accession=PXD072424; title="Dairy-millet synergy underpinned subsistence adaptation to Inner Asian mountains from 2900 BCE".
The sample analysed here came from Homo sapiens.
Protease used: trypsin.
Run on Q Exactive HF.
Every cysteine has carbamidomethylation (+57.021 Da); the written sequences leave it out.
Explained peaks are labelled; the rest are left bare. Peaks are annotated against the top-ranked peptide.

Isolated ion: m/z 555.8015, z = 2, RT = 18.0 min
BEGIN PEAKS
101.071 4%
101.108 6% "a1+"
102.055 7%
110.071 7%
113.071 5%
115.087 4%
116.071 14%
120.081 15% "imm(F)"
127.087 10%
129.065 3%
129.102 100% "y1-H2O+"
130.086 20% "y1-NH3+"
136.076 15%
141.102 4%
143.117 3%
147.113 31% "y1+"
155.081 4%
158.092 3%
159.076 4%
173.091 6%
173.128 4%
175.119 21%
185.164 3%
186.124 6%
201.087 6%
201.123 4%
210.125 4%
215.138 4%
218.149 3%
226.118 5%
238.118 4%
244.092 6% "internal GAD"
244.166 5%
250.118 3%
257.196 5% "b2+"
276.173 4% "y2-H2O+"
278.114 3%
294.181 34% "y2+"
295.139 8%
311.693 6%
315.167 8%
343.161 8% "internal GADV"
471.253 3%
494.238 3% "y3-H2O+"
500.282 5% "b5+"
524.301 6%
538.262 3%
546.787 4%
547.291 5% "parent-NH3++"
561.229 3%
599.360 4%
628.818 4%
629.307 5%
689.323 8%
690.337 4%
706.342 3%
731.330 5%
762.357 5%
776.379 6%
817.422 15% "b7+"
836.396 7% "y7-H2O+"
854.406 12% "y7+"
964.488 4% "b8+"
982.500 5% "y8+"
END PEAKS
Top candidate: KKGADVW(diox)FK [good, 90%]
Modified residues: dioxidation on W7; Molecular formula: C52H79N13O14; Share of listed intensity explained: 53%; Protein: Protein S100-A8 (S100A8, P05109); Neutral mass: 1109.588 Da; Order not fixed by the main ion series: G3-D5, V6-W7